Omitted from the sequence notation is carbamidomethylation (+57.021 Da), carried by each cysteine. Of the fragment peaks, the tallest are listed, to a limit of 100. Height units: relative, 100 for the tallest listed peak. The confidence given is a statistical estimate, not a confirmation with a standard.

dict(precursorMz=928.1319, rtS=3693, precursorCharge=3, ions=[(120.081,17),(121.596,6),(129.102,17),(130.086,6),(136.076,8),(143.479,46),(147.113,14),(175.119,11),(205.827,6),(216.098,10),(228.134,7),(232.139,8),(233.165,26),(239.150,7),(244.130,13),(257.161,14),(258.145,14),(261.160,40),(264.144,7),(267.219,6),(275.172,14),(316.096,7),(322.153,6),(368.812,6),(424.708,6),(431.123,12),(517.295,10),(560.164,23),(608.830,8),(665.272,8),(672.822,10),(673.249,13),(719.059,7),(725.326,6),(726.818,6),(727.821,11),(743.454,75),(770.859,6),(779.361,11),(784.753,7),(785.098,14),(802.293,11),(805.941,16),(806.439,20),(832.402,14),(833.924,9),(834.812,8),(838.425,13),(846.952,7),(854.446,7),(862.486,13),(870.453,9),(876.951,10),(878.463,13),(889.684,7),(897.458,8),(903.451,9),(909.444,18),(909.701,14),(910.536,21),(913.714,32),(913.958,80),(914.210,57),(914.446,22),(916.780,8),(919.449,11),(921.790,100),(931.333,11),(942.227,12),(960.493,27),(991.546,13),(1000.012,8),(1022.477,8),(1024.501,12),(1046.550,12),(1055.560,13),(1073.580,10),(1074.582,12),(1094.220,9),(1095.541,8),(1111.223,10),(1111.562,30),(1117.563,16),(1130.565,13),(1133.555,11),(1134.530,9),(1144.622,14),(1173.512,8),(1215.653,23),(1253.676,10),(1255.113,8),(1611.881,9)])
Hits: {"(+26)-ECDELEEKLPNAIAALKDAELEQK": "90%"}
PTMs: an acetaldehyde adduct on the N-terminus
Calculated monoisotopic mass: 2781.3742 Da
Precursor error: -0.1 ppm
Matched intensity: 26%
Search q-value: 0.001
Protein: Mitotic chromosome and X-chromosome-associated protein mix-1 (mix-1, Q09591)
Fragment annotation: 147.113 y1 | 275.172 y2 | 517.295 y4 | 832.402 y7 | 960.493 y8 | 1073.580 y9 | 1144.622 y10 | 1215.653 y11 | 805.941 y15^2 | 862.486 y16^2 | 1055.560 y19^2 | 316.096 b2 | 431.123 b3 | 560.164 b4 | 673.249 b5 | 802.293 b6 | 931.333 b7 | 727.821 b12^2 | 1133.555 b20^2 | 129.102 y1-18 | 130.086 y1-17 | 257.161 y2-18 | 258.145 y2-17 | 1024.501 b18-18^2 | 806.439 y15^2 M+1 | 1074.582 y9 M+1

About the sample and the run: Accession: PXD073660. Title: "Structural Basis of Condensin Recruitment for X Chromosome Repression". Organism(s): Caenorhabditis elegans. Sample conditions: treatment: BS3 cross-linking; dose: 0.5 mM BS3; extract: in-gel trypsin digest of cross-linked bands. Peptides were generated by digestion with trypsin. Spectrometer: Orbitrap Ascend.